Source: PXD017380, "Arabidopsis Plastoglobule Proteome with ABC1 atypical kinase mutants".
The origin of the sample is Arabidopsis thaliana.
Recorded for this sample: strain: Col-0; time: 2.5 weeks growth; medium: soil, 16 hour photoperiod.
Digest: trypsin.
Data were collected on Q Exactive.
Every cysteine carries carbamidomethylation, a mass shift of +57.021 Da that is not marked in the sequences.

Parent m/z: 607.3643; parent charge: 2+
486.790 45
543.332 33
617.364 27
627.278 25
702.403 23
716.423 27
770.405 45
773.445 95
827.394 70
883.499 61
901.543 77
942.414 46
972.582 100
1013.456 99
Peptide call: GAIAKAEEILAK, probability 99%
Modifications: none
Elemental formula: C54H96N14O17
Calculated monoisotopic mass: 1212.7078 Da
Precursor error: +5.2 ppm
Intensity explained: 62%
Backbone bonds with an ion: 7 of 11
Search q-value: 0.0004
Measured neutral mass: 1212.714 Da
Stretches of unproven order: G1-A2, L10-K12
Fragment matches: y6 (702.403), y7 +A (773.445), y8 +K (901.543), y9 +A (972.582), y9++ (486.790), y10++ +I (543.332), b8 (770.405), b9 +I (883.499)